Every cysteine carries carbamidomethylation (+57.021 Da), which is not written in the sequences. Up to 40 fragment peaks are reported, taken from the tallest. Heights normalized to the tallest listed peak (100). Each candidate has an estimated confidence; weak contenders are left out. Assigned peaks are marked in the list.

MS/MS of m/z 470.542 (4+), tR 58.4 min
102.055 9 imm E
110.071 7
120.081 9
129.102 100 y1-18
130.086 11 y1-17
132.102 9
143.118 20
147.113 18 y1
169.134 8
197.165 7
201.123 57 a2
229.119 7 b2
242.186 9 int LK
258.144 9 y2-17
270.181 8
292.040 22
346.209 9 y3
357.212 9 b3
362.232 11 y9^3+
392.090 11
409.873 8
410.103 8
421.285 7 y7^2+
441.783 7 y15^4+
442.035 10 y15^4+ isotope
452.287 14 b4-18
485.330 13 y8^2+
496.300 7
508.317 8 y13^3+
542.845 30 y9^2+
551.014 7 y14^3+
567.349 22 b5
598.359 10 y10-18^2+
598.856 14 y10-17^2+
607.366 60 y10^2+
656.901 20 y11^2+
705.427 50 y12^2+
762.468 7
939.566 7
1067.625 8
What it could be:
- DLKLPVEDKIRIIAQK 90%
Modified residues: none
Monoisotopic mass: 1878.1302 Da
Order not fixed by the main ion series: I10-I13, A14-Q15

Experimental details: Origin (species): Homo sapiens. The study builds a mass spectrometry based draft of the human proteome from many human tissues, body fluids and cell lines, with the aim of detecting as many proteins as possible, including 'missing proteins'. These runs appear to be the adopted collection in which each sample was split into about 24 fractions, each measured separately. Fragment ions were generated by HCD.